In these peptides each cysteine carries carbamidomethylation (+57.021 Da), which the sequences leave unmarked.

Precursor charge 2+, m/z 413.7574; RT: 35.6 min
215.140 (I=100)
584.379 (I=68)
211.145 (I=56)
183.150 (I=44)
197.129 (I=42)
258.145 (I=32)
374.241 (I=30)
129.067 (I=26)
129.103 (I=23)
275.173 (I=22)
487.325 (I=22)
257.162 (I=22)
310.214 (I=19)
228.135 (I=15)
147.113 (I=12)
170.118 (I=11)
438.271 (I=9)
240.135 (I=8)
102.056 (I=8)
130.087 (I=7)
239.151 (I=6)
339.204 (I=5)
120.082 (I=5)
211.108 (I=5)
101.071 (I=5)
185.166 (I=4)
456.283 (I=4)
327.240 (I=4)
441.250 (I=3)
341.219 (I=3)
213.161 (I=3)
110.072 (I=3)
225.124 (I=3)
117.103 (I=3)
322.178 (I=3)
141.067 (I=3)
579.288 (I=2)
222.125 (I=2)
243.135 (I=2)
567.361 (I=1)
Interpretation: EIPLVQK (40%); alternatively EIPIVQK (40%); alternatively ELPLVQK (15%)
Precursor neutral mass: 825.500 Da
What each peak is under the best match: y1 = 147.113, y2 = 275.173, y3 = 374.241, y4 = 487.325, y5 = 584.379, b2 = 243.135, y1-H2O = 129.103, y1-NH3 = 130.087, y2-H2O = 257.162, y2-NH3 = 258.145, b2-H2O = 225.124, b3-H2O = 322.178, a1 = 102.056, a2 = 215.140, IP-CO internal = 183.150, LV-CO internal = 185.166, IP internal = 211.145, LV internal = 213.161, VQ internal = 228.135, PLV internal = 310.214, LVQ internal = 341.219, PLVQ internal = 438.271, immonium Q = 101.071

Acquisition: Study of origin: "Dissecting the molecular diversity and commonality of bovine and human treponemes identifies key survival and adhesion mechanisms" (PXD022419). Sample conditions: material: cell pellet. Digestion protease: trypsin. Acquisition was done on Q Exactive.